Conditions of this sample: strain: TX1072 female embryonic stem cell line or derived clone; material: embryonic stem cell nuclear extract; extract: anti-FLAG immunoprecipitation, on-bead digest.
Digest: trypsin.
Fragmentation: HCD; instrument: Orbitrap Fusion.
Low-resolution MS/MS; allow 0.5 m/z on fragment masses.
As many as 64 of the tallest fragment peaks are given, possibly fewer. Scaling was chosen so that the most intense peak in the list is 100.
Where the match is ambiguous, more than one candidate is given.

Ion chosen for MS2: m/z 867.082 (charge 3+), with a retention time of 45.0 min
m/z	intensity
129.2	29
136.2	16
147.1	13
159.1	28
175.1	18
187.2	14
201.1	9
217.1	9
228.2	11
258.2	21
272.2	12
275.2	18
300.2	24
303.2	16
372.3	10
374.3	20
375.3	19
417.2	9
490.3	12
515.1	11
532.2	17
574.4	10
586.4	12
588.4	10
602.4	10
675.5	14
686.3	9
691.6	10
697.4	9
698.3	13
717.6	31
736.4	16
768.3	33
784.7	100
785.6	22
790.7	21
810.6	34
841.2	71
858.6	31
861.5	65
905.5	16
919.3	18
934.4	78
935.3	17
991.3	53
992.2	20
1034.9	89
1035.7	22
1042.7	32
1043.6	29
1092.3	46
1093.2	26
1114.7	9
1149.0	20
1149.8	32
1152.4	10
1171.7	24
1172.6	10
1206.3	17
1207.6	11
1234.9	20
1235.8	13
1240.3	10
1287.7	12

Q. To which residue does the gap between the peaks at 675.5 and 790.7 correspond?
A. The gap comes to 115.2. The residue that fits is aspartate (D), residue mass 115.0.

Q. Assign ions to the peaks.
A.
mz,ion
784.7,y14^2
1034.9,y19^2
934.4,y17^2
841.2,y15^2
991.3,y18^2
1092.3,y20^2
790.7,y7
374.3,y3
1234.9,y23^2
919.3,b9
275.2,y2 or a3
1206.3,y22^2
532.2,b5
303.2,b3
905.5,b17^2 or y16^2
736.4,y13^2
675.5,y6
147.1,y1
574.4,y5
602.4,b6-NH3
417.2,b4

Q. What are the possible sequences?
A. MGNNDSNGELPRPENLADTTVVQK
Reliability: 99%

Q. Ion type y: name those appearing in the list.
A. y1, y3, y5, y6, y7, y13, y14, y15, y17, y18, y19, y20, y22 and y23.

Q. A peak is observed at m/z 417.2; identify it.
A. The signal at m/z 417.2 corresponds to b4, namely the first 4 residues (MGNN), charge 1+.

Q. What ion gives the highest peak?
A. The ion at m/z 784.7 is y14^2, corresponding to the last 14 residues (PRPENLADTTVVQK), charge 2+.